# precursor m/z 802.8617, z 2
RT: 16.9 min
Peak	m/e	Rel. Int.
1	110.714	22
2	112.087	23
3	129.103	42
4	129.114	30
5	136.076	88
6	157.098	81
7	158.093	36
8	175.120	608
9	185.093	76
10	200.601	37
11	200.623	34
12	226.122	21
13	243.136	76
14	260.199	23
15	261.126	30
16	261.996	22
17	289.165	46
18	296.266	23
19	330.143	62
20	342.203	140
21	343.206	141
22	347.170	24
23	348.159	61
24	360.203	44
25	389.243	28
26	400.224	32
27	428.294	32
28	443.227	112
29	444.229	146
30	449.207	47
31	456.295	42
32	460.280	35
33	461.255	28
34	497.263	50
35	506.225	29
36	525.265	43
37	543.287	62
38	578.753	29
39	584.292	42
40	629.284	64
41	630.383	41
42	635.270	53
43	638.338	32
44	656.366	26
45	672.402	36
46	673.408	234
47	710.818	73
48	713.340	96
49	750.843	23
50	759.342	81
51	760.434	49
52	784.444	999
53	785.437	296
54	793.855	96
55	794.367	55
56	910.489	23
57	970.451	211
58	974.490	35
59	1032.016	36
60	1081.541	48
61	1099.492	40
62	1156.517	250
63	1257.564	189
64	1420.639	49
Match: SPYTGEWAESHAGGR (confident, 99%)
Elemental formula: C69H97N21O24; Theoretical neutral mass: 1603.7015 Da; Precursor mass error: +4.6 ppm; Explained intensity: 46%; Precursor neutral mass: 1603.709 Da; Residues the ladder does not order: W7-A8
Fragment assignments:
- 112.087: imm(R-NH3)
- 129.114: imm(R)
- 136.076: imm(Y)
- 157.098: a2
- 158.093: y1-NH3
- 175.120: y1
- 185.093: b2
- 261.126: int PY
- 289.165: y3
- 330.143: b3-H2O
- 348.159: b3
- 360.203: y4
- 449.207: b4
- 497.263: y5
- 506.225: b5
- 578.753: y11++
- 584.292: y6
- 629.284: y12++
- 635.270: b6
- 710.818: y13++
- 713.340: y7
- 750.843: y14-NH3++
- 759.342: y14++
- 793.855: precursor-H2O++
- 970.451: y9
- 1099.492: y10
- 1156.517: y11
- 1257.564: y12
- 1420.639: y13

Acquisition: The study's record names Nitratidesulfovibrio vulgaris str. Hildenborough and Methanococcus maripaludis S2. Experimental condition: material: whole cells; medium: CCMA medium, anaerobic, 37 °C; time: stationary phase. Protease used: trypsin. For these measurements the instrument was Orbitrap Exploris 480 and fragmentation was done by HCD.